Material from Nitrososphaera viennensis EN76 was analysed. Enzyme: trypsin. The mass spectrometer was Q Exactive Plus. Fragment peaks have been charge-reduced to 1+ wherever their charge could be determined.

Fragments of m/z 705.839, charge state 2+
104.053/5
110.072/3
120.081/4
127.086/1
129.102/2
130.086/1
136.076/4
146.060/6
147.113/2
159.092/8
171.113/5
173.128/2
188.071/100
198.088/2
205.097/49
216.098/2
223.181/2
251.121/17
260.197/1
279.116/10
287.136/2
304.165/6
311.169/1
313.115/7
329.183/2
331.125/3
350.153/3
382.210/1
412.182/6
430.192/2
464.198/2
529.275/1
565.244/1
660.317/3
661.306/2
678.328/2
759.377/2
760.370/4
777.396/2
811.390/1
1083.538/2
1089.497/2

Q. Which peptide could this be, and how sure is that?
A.
1. MFANTLVDNTVW (confident, 99%)

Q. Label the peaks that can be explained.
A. y1 at 205.097 | y2 at 304.165 | b2 at 279.116 | b3 at 350.153 | b4 at 464.198 | b5 at 565.244 | b6 at 678.328 | b7 at 777.396 | b6-18 at 660.317 | b6-17 at 661.306 | b7-17 at 760.370 | b10-18 at 1089.497 | a2 at 251.121 | internal NT-18 at 198.088 | internal NT at 216.098 | internal ANT at 287.136 | internal NTL-18 at 311.169 | internal DNT-18 at 313.115 | internal NTL at 329.183 | internal DNT at 331.125 | internal VDNT at 430.192 | M immonium at 104.053 | F immonium at 120.081 | W immonium at 159.092

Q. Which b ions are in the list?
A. b2, b3, b4, b5, b6 and b7.